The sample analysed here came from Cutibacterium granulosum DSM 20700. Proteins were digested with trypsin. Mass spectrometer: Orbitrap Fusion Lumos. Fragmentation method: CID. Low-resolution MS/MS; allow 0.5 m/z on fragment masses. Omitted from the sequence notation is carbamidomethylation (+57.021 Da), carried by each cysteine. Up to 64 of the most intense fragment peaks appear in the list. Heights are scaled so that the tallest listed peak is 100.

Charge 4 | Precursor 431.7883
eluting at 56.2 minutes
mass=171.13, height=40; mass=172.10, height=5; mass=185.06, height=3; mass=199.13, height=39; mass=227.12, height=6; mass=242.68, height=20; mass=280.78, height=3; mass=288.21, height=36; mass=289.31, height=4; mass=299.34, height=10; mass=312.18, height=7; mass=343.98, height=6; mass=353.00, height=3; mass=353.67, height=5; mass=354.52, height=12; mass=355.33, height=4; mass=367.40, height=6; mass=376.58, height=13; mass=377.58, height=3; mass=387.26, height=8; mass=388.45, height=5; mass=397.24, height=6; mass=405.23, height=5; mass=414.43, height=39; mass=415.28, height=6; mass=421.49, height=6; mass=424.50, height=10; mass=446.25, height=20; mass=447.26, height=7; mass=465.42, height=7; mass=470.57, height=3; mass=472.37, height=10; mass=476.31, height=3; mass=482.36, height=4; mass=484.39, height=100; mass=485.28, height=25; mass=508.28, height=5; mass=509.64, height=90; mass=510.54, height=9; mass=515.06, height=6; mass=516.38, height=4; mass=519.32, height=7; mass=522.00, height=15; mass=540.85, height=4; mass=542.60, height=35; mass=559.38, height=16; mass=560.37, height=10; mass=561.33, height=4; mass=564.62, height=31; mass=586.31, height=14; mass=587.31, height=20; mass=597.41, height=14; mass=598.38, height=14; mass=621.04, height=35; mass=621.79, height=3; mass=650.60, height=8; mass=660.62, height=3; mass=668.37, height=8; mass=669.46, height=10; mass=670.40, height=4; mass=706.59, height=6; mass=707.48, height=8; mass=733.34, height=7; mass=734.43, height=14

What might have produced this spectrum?
VVLLGVKPHLALPVLR [confident]

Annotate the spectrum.
288.21 (y2+) | 387.26 (y3+) | 484.39 (y4+) | 242.68 (y4++) | 597.41 (y5+) | 299.34 (y5++) | 668.37 (y6+) | 508.28 (y9++) | 509.64 (y14+++) | 542.60 (y15+++) | 199.13 (b2+) | 312.18 (b3+) | 482.36 (b5+) | 472.37 (b9++) | 564.62 (b11++) | 621.04 (b12++) | 414.43 (b12+++) | 669.46 (b13++) | 171.13 (a2+) | 485.28 (y4+ M+1)

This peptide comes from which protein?
Pyrroline-5-carboxylate reductase (proC, A0A9X5R1T4), residues 70 to 85 (not unique: other genes encoding it, 1).

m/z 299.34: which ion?
m/z 299.34 is labelled y5++, which refers to the last 5 residues (LPVLR), charge 2+.

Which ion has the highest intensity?
The signal at m/z 484.39 corresponds to y4+, namely the last 4 residues (PVLR), charge 1+.